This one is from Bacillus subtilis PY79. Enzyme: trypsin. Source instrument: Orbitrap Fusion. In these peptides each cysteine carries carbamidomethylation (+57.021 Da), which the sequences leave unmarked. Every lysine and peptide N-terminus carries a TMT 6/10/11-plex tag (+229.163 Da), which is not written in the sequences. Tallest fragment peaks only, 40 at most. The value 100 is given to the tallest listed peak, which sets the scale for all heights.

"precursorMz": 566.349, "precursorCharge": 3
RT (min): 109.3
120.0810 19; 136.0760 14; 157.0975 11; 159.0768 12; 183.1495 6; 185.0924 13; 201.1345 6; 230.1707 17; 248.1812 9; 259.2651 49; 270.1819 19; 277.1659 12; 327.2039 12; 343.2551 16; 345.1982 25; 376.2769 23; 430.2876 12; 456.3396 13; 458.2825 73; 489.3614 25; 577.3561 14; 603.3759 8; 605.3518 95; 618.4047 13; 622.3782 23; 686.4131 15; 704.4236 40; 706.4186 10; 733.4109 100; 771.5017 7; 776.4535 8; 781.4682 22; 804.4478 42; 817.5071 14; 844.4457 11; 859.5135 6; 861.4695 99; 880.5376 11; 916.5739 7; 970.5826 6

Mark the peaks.
376.28 (y1+ +K); 489.36 (y2+ +L); 618.40 (y3+ +E); 781.47 (y4+ +Y); 880.54 (y5+ +V); 343.26 (b1+ +I); 456.34 (b2+ +L); 603.38 (b3+ +M[+15.9949]); 704.42 (b4+ +T); 817.51 (b5+ +L); 916.57 (b6+ +V); 686.41 (b4-H2O+); 136.08 (immonium Y); 230.17 (cleaved tag)

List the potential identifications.
1. ILM[+15.9949]TLVYELK: 99%

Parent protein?
Acetyl-CoA acetyltransferase (mmgA, P45855), residues 358 to 367.